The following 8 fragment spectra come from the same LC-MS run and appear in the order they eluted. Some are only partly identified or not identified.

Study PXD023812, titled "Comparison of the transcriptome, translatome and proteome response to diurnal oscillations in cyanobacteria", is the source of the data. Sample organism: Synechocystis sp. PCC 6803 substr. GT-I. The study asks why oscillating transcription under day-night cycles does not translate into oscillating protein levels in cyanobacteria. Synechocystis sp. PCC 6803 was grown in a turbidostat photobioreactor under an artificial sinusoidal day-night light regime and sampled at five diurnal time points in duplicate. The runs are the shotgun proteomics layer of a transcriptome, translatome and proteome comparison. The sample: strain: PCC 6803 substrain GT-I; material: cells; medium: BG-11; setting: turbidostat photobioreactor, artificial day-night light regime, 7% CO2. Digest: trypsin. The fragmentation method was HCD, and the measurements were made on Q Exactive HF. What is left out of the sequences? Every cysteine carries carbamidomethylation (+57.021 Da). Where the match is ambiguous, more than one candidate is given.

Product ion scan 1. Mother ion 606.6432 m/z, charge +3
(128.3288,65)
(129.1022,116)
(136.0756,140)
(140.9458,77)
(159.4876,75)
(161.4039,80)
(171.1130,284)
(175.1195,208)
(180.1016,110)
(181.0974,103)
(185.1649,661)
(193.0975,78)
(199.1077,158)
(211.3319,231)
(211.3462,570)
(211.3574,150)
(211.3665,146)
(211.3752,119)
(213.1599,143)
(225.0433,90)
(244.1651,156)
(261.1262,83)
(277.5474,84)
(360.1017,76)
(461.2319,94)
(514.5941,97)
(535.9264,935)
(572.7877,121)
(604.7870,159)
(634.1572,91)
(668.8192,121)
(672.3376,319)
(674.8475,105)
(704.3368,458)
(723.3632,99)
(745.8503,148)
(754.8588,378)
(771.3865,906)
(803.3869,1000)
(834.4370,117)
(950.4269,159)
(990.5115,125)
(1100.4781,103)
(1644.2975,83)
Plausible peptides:
- VIPTAQATN(deam)LTM(ox)NRDR	80%
- VIPTAQATNLTM(ox)N(deam)RDR	5%
- another sequence or form	15%
The peaks do not settle the modification site.
Peak annotations for the leading candidate: y1 175.1195; a2 185.1649; b2 213.1599; y7^2 461.2319; y14^3 535.9264; y10-CH4SO^2 572.7877; y10^2 604.7870; y11^2 668.8192; y12-CH4SO^2 672.3376; y12^2 704.3368; y13-H2O^2 745.8503; y13^2 754.8588; y14-CH4SO^2 771.3865; y14^2 803.3869

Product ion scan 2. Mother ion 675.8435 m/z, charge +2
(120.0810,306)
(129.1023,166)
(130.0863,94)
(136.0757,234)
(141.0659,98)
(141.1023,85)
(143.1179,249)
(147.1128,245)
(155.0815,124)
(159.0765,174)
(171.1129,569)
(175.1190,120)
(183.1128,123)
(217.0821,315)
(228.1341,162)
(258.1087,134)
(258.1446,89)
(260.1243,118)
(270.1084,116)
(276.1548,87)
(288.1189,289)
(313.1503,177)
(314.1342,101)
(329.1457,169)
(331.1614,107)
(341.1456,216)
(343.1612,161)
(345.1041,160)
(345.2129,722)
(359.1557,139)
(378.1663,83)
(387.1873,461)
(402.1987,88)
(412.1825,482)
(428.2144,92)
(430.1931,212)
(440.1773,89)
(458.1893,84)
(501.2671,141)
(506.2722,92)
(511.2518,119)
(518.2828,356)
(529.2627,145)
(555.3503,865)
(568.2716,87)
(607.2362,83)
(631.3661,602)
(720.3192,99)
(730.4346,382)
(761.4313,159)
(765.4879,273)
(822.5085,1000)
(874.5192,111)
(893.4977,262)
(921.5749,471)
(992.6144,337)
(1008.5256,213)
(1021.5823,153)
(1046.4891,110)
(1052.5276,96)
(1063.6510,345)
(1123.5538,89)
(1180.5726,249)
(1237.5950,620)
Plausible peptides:
- LGGDDYVLLT(fo)EK	90%
Precursor mass error: +0.7 ppm
Peak annotations: y1-H2O 129.1023; y1-NH3 130.0863; imm Y 136.0757; a2 143.1179; y1 147.1128; b2 171.1129; b3 228.1341; y2-H2O 258.1446; y2 276.1548; b4 343.1612; int(GGDD) 345.1041; int(DYV) 378.1663; y3-H2O 387.1873; a5 430.1931; b5-H2O 440.1773; b5 458.1893; y4 518.2828; y5 631.3661; b7 720.3192; y6 730.4346; y7 893.4977; y8 1008.5256; y9 1123.5538; y10 1180.5726; y11 1237.5950

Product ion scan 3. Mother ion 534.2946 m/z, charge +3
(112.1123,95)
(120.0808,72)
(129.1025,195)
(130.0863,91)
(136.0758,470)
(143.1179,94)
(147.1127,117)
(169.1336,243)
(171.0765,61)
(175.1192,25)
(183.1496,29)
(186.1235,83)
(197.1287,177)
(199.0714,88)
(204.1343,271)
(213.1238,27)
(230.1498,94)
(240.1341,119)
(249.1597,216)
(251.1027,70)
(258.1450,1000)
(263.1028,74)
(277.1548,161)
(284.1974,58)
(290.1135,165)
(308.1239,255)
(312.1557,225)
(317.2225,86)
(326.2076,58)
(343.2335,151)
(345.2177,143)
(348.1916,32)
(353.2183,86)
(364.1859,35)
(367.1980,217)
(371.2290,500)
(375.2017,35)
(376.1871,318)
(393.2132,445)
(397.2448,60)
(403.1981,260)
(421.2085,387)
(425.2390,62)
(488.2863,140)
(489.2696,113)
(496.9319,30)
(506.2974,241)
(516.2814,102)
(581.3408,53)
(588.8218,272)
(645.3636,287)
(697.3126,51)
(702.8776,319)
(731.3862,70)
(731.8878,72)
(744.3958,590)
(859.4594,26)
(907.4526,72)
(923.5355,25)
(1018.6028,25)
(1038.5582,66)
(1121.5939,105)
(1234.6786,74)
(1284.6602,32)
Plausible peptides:
- (+26)-LGDILRPLNSEYGK	65%
- another sequence or form	35%
Peak annotations: a1 112.1123; y1-H2O 129.1025; y1-NH3 130.0863; imm Y 136.0758; y1 147.1127; a2 169.1336; y2-H2O 186.1235; b2 197.1287; y2 204.1343; b3 312.1557; y3 367.1980; a4 397.2448; b4 425.2390; y10^2 588.8218; y11^2 645.3636; y6 697.3126; y12^2 702.8776; y13^2 731.3862; y13^2 13C 731.8878; y8 907.4526; b9 1018.6028; b11 1234.6786

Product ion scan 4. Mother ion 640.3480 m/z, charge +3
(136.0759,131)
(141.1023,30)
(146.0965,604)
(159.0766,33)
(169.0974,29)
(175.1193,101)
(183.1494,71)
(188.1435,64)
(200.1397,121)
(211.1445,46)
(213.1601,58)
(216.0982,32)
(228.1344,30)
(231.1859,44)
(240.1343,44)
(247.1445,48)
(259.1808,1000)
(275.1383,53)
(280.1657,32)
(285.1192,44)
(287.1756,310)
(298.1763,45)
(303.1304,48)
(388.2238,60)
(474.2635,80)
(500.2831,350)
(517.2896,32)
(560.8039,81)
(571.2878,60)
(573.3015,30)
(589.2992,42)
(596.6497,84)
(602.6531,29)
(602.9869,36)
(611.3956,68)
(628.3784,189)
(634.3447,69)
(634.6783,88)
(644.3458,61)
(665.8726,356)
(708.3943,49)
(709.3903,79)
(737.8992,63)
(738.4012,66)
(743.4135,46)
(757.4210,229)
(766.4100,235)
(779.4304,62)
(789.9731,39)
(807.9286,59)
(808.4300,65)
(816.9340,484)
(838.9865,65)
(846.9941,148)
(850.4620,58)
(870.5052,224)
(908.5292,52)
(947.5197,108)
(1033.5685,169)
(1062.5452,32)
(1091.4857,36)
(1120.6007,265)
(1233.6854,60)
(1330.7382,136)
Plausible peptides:
- (+26)-IFTGGSPLSYLEKPVER	70%
- another sequence or form	30%
Peak annotations: imm Y 136.0759; int(TG) 159.0766; y1 175.1193; int(PL-CO) 183.1494; int(PL) 211.1445; int(TGG) 216.0982; a2 259.1808; int(SPL-H2O) 280.1657; b2 287.1756; int(SPL) 298.1763; int(TGGS) 303.1304; b3 388.2238; y4 500.2831; y8^2 517.2896; y9^2 560.8039; b6-H2O 571.2878; b6 589.2992; y5 628.3784; p-H2O^3 634.3447; p-NH3^3 634.6783; y11^2 665.8726; y12^2 709.3903; y13^2 737.8992; y13^2 13C 738.4012; y6 757.4210; y14^2 766.4100; y15-H2O^2 807.9286; y15-H2O^2 13C 808.4300; y15^2 816.9340; y7 870.5052; y8 1033.5685; y9 1120.6007; y10 1233.6854; y11 1330.7382

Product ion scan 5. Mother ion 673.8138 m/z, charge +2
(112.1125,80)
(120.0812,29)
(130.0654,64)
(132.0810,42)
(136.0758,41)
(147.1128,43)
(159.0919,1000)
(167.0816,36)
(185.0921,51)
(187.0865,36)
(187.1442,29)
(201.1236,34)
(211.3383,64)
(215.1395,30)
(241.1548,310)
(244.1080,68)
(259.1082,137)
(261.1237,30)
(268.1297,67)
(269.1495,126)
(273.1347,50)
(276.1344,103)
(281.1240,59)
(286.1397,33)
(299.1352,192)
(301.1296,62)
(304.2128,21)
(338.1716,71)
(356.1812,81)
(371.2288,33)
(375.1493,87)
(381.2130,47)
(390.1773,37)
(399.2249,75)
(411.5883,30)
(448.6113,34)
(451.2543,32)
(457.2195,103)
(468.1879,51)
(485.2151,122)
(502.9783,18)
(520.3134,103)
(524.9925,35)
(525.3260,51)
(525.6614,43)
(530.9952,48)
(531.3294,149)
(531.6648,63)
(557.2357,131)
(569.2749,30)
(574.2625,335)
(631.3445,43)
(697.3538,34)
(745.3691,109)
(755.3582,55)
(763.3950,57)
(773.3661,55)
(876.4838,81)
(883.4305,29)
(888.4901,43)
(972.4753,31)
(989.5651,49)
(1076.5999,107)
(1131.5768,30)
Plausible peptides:
- MGWPSTLPSNWA	65%
- another sequence or form	35%
Peak annotations: imm W 159.0919; int(PST-H2O) 268.1297; y2 276.1344; int(PSN-H2O) 281.1240; int(PST) 286.1397; int(PSN) 299.1352; b3 375.1493; y3 390.1773; int(PSTL) 399.2249; int(PSNW) 485.2151; y5-NH3 557.2357; y5 574.2625; a7 745.3691; b7-H2O 755.3582; b7 773.3661; y9 972.4753

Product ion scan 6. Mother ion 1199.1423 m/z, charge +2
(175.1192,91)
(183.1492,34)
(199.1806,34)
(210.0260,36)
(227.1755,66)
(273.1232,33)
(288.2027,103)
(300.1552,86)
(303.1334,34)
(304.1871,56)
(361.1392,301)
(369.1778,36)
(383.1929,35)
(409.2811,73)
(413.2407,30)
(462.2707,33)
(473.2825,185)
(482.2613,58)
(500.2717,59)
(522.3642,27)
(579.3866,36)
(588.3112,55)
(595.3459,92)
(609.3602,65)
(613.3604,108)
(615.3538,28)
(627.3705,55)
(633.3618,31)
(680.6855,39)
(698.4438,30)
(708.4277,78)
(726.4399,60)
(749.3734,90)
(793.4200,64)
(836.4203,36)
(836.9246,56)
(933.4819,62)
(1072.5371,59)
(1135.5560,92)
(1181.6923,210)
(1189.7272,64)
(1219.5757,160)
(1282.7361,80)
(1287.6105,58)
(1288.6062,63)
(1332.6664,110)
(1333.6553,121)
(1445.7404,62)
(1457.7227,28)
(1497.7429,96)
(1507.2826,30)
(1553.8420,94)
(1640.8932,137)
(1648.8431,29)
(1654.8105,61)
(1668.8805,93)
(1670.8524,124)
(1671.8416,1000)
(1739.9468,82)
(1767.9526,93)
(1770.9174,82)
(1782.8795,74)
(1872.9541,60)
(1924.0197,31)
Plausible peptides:
- LLIGETVPEILGNDLTMN(deam)QGIR	98%
Precursor mass error: +3.3 ppm
Peak annotations: y1 175.1192; a2 199.1806; b2 227.1755; y2 288.2027; int(IGE) 300.1552; int(LIGE) 413.2407; y4 473.2825; y5 588.3112; b6-H2O 609.3602; b6 627.3705; a7 698.4438; b7-H2O 708.4277; b7 726.4399; y15^2 836.4203; y15^2 13C 836.9246; y8 933.4819; y11 1219.5757; y12 1332.6664; y13 1445.7404; y15-NH3 1654.8105; y15 1671.8416; y16 1770.9174

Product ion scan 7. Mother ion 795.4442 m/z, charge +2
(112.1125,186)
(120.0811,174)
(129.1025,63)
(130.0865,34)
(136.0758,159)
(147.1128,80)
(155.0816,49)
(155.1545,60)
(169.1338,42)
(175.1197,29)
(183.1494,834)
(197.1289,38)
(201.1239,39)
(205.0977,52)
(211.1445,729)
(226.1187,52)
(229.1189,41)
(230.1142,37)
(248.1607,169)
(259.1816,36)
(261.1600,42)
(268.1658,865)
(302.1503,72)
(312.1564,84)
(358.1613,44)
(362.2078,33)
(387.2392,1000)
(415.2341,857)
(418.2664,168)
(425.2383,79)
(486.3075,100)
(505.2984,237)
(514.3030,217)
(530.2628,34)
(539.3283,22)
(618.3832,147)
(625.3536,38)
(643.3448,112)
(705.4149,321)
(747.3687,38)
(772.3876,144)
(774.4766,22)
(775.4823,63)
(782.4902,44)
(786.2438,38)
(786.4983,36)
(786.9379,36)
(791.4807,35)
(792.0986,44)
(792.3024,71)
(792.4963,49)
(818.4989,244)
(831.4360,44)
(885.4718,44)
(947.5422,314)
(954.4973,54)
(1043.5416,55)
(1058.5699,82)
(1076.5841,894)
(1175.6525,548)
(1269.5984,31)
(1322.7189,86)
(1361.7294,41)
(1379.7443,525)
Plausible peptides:
- (+26)-LAGFVEELSLSGITK	85%
- another sequence or form	15%
Precursor mass error: +1.6 ppm
Peak annotations: a1 112.1125; imm F 120.0811; y1-H2O 129.1025; y1-NH3 130.0865; y1 147.1128; a2 183.1494; int(LS) 201.1239; int(GF) 205.0977; b2 211.1445; int(VE) 229.1189; y2 248.1607; b3 268.1658; int(VEE) 358.1613; a4 387.2392; b4 415.2341; y4 418.2664; a5 486.3075; y5 505.2984; b5 514.3030; y6 618.3832; b6 643.3448; y7 705.4149; b7 772.3876; p-NH3^2 786.9379; y8 818.4989; b8 885.4718; y9 947.5422; b9-H2O 954.4973; y10-H2O 1058.5699; y10 1076.5841; y11 1175.6525; y12 1322.7189; y13-H2O 1361.7294; y13 1379.7443

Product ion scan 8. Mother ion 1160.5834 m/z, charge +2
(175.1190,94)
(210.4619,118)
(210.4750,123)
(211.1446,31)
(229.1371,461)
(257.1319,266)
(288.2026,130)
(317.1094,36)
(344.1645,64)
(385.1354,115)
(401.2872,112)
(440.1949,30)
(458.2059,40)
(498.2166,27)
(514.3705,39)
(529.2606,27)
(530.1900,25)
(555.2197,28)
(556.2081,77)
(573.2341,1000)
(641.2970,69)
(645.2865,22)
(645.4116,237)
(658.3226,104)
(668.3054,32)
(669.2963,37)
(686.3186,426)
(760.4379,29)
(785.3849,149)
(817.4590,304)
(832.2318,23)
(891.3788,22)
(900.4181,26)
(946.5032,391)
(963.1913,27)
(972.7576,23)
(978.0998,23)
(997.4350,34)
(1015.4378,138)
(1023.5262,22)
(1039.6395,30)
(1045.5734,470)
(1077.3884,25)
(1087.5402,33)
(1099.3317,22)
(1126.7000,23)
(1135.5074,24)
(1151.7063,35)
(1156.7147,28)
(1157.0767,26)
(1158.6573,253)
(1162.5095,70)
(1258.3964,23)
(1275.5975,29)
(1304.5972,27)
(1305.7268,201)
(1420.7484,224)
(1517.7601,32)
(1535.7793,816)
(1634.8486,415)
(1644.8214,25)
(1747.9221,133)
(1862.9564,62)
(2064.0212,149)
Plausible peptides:
- (+26)-VMSNDLVDDFIVEGDMLILR	75%
- another sequence or form	25%
Peak annotations: y1 175.1190; a2 229.1371; b2 257.1319; y2 288.2026; int(SND) 317.1094; b3 344.1645; y3 401.2872; b4-H2O 440.1949; b4 458.2059; y4 514.3705; b5-H2O 555.2197; b5-NH3 556.2081; b5 573.2341; y5 645.4116; a6 658.3226; b6-H2O 668.3054; b6-NH3 669.2963; b6 686.3186; y6 760.4379; b7 785.3849; y7 817.4590; b8 900.4181; y8 946.5032; b9-H2O 997.4350; b9 1015.4378; y9 1045.5734; y10 1158.6573; b10 1162.5095; b11 1275.5975; y11 1305.7268; y12 1420.7484; y13-H2O 1517.7601; y13 1535.7793; y14 1634.8486; y15 1747.9221; y16 1862.9564; y18 2064.0212